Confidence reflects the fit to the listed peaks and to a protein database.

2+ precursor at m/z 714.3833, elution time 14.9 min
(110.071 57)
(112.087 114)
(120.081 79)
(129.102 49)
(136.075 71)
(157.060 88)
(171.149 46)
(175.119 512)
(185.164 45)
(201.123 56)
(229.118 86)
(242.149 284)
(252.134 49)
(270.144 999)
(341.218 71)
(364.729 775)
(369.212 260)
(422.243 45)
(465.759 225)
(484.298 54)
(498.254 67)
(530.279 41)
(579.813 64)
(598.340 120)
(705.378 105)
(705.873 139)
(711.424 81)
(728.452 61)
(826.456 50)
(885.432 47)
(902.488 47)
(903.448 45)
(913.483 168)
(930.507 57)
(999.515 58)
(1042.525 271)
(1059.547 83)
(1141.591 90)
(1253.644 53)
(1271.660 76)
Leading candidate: [Formyl]-QLVESDINGLRR
Certainty: fairly high, 90%
Elemental formula: C59H102N20O21 | Monoisotopic mass: 1426.7528 Da | Precursor mass error: -0.6 ppm | Cleavages seen: 7 of 11 | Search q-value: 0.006
Annotated peaks: 270.144 b2, 364.729 y6 2+, 175.119 y1, 242.149 a2, 1042.525 y9-NH3, 369.212 b3, 465.759 y8 2+, 913.483 y8-NH3, 705.873 p-NH3 2+, 598.340 y5-NH3, 112.087 immonium R-NH3, 705.378 p-H2O 2+, 1141.591 y10-NH3, 157.060 b1, 229.118 int VE, 1059.547 y9, 711.424 y6-NH3, 341.218 a3, 498.254 b4, 579.813 y10 2+, 728.452 y6, 930.507 y8, 201.123 int VE-CO, 484.298 y4-NH3, 1253.644 b11, 826.456 y7-NH3, 252.134 b2-H2O, 422.243 y7 2+, 530.279 y9 2+

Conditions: Digestion was done with trypsin. Acquired on Q Exactive.